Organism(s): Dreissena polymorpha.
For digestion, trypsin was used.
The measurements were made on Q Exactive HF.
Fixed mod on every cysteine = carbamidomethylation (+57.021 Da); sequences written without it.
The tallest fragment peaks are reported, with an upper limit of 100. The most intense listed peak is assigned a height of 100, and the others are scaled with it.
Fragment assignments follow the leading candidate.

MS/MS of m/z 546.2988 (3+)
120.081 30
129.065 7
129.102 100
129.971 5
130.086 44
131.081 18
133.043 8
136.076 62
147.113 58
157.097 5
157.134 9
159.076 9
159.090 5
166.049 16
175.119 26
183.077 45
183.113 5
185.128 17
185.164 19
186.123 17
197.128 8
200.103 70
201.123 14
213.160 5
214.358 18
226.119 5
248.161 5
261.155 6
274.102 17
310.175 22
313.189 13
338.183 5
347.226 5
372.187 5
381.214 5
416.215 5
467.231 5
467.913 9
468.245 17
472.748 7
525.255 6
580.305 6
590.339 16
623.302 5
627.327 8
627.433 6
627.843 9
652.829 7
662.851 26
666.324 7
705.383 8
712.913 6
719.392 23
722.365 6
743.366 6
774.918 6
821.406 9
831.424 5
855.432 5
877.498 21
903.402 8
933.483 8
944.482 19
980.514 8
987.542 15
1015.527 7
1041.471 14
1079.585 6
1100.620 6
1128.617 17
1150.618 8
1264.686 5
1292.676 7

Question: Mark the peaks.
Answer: 147.113 is y1 | 310.175 is y2 | 381.214 is y3 | 821.406 is y7 | 627.327 is y10(2+) | 662.851 is y11(2+) | 719.392 is y12(2+) | 200.103 is b2 | 313.189 is b3 | 1128.617 is b10 | 129.102 is y1-H2O | 130.086 is y1-NH3 | 774.918 is y13-NH3(2+) | 183.077 is b2-NH3 | 1100.620 is a10 | 136.076 is imm(Y)

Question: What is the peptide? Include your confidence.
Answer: {"AQLALYRPTNQAYK": "very strong, 99%"}

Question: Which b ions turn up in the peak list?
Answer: b2, b3 and b10.

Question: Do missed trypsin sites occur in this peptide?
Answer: There are none.